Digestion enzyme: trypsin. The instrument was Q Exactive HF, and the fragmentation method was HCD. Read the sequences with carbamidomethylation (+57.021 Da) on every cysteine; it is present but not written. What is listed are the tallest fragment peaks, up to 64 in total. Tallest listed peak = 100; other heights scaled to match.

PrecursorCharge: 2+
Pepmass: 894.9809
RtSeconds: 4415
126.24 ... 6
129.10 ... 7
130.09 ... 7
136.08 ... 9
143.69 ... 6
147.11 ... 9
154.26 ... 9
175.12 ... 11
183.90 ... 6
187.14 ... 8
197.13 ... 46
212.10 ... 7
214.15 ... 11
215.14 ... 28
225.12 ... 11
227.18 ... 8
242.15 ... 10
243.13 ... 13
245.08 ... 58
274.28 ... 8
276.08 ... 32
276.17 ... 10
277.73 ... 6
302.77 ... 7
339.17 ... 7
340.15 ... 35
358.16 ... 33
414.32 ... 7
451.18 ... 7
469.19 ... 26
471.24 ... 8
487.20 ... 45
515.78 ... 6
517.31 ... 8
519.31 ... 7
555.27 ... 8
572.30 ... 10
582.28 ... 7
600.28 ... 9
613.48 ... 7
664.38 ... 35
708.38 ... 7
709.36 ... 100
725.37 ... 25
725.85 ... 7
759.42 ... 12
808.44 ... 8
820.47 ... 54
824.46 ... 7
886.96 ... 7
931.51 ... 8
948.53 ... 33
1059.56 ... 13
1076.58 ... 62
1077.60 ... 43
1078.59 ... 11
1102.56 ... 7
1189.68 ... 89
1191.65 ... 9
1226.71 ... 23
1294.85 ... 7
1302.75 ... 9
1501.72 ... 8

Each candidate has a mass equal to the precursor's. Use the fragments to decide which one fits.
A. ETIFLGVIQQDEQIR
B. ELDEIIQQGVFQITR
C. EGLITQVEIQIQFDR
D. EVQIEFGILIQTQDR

Answer: B, ELDEIIQQGVFQITR. A count of matched b and y ions gives 1 for A, 13 for B, 1 for C and 1 for D.

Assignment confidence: 99%
Ions assigned:
y1	175.12
int. IQ-CO	214.15
a2	215.14
b2-H2O	225.12
int. II	227.18
int. IQ	242.15
b2	243.13
int. DE	245.08
y2	276.17
b3-H2O	340.15
b3	358.16
b4-H2O	469.19
int. LDEI	471.24
b4	487.20
y4	517.31
b5-H2O	582.28
b5	600.28
y5	664.38
y7	820.47
y8-NH3	931.51
y8	948.53
y9-NH3	1059.56
y9	1076.58
y10	1189.68
y11	1302.75